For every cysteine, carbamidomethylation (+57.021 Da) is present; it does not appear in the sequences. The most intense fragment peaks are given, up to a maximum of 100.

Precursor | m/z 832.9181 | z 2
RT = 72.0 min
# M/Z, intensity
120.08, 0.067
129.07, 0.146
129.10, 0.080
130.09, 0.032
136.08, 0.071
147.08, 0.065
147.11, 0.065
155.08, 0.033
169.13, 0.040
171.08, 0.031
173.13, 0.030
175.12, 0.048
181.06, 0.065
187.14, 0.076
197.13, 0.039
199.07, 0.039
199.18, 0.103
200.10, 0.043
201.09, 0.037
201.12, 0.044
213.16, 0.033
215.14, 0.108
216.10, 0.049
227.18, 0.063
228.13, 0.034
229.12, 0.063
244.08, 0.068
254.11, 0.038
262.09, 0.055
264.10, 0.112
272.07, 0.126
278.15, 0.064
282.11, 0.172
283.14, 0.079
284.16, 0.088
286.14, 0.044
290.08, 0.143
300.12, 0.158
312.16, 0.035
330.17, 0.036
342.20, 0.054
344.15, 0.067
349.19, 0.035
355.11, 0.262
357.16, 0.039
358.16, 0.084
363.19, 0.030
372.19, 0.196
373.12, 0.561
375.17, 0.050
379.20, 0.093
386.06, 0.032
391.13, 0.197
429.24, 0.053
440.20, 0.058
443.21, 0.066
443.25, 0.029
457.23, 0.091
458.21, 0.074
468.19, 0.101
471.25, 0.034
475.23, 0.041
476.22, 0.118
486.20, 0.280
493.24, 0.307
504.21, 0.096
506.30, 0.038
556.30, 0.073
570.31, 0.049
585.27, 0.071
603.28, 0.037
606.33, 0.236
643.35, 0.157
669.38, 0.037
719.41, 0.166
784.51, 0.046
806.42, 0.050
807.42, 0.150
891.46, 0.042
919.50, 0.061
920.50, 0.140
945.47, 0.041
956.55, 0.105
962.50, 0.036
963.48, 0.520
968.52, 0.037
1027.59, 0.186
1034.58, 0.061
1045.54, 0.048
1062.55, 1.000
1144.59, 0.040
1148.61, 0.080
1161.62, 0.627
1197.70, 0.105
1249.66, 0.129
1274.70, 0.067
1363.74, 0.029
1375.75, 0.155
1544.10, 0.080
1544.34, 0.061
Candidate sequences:
- ECTLVVEDIINTMK (99%)
Mods: only the fixed ones; Monoisotopic mass: 1663.8161 Da; Precursor mass error: +3.3 ppm; Explained intensity: 60%; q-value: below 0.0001; Protein: DNA-directed RNA polymerase subunit beta (rpoB, A0A0B7GX19); Location: 384-397; Measured neutral mass: 1663.822 Da; Order not fixed by the main ion series: E1-C2, E7-D8
Fragment ions:
147.11  y1+
278.15  y2+
379.20  y3+
493.24  y4+
606.33  y5+
719.41  y6+
963.48  y8+
1062.55  y9+
1161.62  y10+
1274.70  y11+
1375.75  y12+
290.08  b2+
391.13  b3+
504.21  b4+
603.28  b5+
129.10  y1-H2O+
130.09  y1-NH3+
475.23  y4-H2O+
476.22  y4-NH3+
945.47  y8-H2O+
1144.59  y10-NH3+
272.07  b2-H2O+
373.12  b3-H2O+
486.20  b4-H2O+
585.27  b5-H2O+
262.09  a2+
187.14  internal-TL-CO
197.13  internal-TL-H2O
199.18  internal-II-CO
201.12  internal-VE-CO
213.16  internal-LV
215.14  internal-TL
216.10  internal-NT
227.18  internal-II
228.13  internal-IN
229.12  internal-VE
342.20  internal-DII
344.15  internal-VED
357.16  internal-CTL-H2O
358.16  internal-EDI
375.17  internal-CTL
443.21  internal-VVED
457.23  internal-VEDI
471.25  internal-EDII

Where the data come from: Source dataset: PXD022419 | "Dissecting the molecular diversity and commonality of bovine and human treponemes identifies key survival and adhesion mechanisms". Enzyme: trypsin. These spectra were measured on Q Exactive.